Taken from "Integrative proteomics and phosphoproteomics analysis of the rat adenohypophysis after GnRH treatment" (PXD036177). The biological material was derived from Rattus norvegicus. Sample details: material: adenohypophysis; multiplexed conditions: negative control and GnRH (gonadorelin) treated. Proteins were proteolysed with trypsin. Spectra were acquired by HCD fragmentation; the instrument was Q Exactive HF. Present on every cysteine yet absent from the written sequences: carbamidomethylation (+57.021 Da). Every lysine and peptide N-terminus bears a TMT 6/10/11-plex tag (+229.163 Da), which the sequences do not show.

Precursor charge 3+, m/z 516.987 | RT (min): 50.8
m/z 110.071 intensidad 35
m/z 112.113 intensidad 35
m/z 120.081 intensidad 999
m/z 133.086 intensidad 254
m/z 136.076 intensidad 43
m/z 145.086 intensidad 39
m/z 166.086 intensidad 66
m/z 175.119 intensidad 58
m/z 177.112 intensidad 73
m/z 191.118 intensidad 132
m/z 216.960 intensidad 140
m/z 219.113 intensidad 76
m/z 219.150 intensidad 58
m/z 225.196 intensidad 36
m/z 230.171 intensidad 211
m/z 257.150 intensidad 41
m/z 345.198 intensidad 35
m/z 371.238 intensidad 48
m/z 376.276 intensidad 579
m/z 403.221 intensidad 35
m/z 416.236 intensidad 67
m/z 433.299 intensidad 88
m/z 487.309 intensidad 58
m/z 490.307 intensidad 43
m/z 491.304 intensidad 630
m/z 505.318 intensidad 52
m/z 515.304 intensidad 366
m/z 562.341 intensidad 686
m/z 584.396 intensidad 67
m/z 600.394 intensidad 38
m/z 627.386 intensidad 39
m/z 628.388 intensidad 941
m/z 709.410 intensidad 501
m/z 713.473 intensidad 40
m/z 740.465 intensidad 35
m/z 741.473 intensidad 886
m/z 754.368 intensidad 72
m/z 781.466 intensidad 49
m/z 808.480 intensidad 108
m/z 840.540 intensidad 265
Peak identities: 376.276 y1 | 491.304 y2 | 562.341 y3 | 709.410 y4 | 808.480 y5 | 345.198 b1 | 416.236 b2 | 515.304 b3 | 628.388 b4 | 741.473 b5 | 840.540 b6 | 487.309 a3 | 600.394 a4 | 713.473 a5 | 191.118 internal-FA-CO | 219.113 internal-FA | 120.081 immonium F | 230.171 intact tag
Candidate peptides:
  DAVLLVFAN[+0.9840]K: 0.99
Mods: deamidation on N9; Chemical formula: C67[13C]8H123N13[15N]2O19; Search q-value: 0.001; Measured neutral mass: 1547.939 Da; Residues the ladder does not order: none